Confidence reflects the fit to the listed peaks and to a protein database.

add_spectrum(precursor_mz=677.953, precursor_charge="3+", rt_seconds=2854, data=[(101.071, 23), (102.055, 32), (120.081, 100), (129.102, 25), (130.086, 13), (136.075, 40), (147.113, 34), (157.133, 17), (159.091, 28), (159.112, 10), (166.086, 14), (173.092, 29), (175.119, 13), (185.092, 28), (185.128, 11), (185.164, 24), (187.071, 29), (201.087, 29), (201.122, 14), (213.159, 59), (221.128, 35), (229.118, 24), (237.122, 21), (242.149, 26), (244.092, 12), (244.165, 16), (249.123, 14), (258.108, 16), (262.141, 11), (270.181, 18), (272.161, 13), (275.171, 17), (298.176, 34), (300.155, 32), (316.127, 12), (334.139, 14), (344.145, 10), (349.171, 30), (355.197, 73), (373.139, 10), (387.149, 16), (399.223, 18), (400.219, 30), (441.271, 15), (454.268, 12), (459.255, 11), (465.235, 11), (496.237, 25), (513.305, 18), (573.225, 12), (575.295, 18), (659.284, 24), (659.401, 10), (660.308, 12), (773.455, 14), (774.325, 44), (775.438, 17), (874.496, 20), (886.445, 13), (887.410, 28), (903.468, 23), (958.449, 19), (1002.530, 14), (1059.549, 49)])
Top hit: AEGEWEDQEALDYFSDK (confidence 99%)
Modified residues: none; Chemical formula: C89H122N20O35; Calculated mass: 2030.8381 Da; Bond coverage: 11 of 16; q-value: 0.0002; Source protein: Bcl-2-associated transcription factor 1 (BCLAF1, Q9NYF8); Residues: 371-387; Protein's organism: Homo sapiens; Neutral mass: 2030.837 Da; Residues whose order the peaks leave open: A1-E2, E6-E9, D12-Y13
Explained peaks: 101.071 [Imm-Q] | 102.055 [Imm-E] | 120.081 [Imm-F] | 129.102 [y1-H2O+] | 130.086 [y1-NH3+] | 136.075 [Imm-Y] | 147.113 [y1+] | 159.091 [Imm-W] | 166.086 [y3-H2O++] | 173.092 [a2+] | 201.087 [b2+] | 258.108 [b3+] | 262.141 [y2+] | 300.155 [internal-ALD] | 349.171 [y3+] | 387.149 [b4+] | 496.237 [y4+] | 573.225 [b5+] | 774.325 [y6+] | 887.410 [y7+] | 958.449 [y8+]

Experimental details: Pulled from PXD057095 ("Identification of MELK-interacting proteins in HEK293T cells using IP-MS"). The sample comes from Homo sapiens. The sample: strain: HEK293T; material: cell lysate; extract: anti-FLAG immunoprecipitate, 3×FLAG peptide eluate; time: 48 h after transfection. Proteolytic enzyme: trypsin. Instrument and fragmentation method: Q Exactive HF, HCD.